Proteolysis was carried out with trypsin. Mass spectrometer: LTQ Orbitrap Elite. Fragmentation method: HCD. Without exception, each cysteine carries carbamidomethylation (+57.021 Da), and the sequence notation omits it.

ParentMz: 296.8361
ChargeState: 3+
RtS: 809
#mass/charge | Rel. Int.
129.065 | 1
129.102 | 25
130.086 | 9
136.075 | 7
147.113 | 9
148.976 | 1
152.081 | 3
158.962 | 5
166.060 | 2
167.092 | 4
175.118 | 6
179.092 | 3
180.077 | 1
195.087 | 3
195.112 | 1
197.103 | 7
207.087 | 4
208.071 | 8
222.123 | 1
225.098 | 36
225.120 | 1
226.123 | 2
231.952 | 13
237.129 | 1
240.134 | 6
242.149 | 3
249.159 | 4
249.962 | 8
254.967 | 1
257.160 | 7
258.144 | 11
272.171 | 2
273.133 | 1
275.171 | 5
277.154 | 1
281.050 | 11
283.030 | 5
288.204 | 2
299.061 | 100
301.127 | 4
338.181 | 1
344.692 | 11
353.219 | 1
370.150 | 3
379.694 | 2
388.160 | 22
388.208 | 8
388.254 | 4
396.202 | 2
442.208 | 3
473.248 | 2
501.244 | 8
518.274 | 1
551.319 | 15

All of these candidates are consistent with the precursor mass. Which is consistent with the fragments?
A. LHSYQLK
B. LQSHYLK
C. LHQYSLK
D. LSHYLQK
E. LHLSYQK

Option: D; peptide: LSHYLQK. Per candidate, the matched b and y ions number 6 for A, 3 for B, 2 for C, 8 for D and 3 for E.

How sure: very strong
Matched peaks: [(129.10, "y1-H2O"), (388.16, "internal SHY"), (551.32, "y4"), (344.69, "y5++"), (258.14, "y2-NH3"), (147.11, "y1"), (130.09, "y1-NH3"), (388.21, "y6++"), (501.24, "b4"), (136.08, "imm(Y)"), (257.16, "y2-H2O"), (275.17, "y2"), (388.25, "y3"), (370.15, "internal SHY-H2O"), (473.25, "a4"), (379.69, "y6-NH3++"), (338.18, "b3")]